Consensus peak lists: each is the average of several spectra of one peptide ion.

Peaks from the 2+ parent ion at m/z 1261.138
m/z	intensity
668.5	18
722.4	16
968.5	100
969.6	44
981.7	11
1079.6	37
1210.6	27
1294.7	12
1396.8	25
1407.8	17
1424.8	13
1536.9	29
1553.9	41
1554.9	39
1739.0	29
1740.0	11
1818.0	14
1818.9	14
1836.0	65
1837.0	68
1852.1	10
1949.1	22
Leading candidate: TGLTSILPDNISVLEPKTDT(ph)VDL
Estimated confidence: 0.45
Other candidates: TGLTSILPDNISVLEPKT(ph)DTVDL, probability 0.45
The fragments leave the site open.
Ion assignments, taking the likeliest candidate: y8 (968.5), y16 isotope (1837.0), y16 (1836.0), y8 isotope (969.6), b15 (1553.9), b15 isotope (1554.9), y9-H2O or b20-H2O++ (1079.6), b15-NH3 (1536.9), y15 (1739.0), y10 (1210.6), y12 (1396.8), y17 (1949.1), b7-H2O (668.5), b14-NH3 (1407.8), y16-H2O (1818.0), b14 (1424.8), b13-NH3 (1294.7), y15 isotope (1740.0), a18 (1852.1)

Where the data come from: Derived from Plasmodium falciparum. Frag. method: CID. Fragment tolerance: 0.5 m/z.